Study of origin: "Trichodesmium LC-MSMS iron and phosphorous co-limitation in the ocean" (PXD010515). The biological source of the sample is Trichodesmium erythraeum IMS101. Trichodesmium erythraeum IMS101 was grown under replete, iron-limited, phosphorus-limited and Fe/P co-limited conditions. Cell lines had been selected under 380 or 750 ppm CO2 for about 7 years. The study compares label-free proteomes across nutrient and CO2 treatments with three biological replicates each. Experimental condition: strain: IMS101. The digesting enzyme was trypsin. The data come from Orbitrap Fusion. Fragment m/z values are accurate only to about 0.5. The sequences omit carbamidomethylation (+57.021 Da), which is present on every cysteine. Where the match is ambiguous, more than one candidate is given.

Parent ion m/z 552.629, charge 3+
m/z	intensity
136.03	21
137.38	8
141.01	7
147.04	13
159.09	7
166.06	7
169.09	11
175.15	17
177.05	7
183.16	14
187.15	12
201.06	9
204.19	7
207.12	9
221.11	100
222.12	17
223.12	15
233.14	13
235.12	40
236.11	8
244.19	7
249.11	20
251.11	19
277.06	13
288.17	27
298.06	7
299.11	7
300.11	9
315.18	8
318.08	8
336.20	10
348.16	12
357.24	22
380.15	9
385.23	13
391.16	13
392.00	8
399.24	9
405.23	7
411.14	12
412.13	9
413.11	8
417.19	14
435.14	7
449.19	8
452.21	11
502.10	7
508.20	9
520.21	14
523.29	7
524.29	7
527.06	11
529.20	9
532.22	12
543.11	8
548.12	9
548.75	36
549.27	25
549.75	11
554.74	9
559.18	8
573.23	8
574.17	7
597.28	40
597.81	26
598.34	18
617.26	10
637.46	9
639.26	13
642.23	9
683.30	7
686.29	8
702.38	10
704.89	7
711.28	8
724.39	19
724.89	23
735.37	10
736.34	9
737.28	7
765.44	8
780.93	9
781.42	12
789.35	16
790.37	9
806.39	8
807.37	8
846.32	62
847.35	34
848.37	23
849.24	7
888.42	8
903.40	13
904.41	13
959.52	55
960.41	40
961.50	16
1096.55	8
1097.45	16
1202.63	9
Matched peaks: 175.15: y1 | 221.11: a2 | 249.11: b2 | 288.17: y2 | 399.24: y3-H2O | 417.19: y3 | 532.22: y4 | 548.75: y10²⁺ | 597.28: y11²⁺ | 702.38: y6 | 789.35: y7 | 790.37: y7 iso1 | 846.32: y8 | 847.35: y8 iso1 | 959.52: y9 | 960.41: y9 iso1 | 1096.55: y10
Matches:
1. TFLTPHLGSAVDEIR (prob. 99%)
Chemical formula: C74H118N20O23
Share of listed intensity explained: 35%
Bond coverage: 11 of 14
From protein: D-isomer specific 2-hydroxyacid dehydrogenase, NAD-binding (Tery_0368, Q119I7)
Precursor neutral mass: 1654.865 Da
Residues the ladder does not order: T1-F2, L3-T4, A10-V11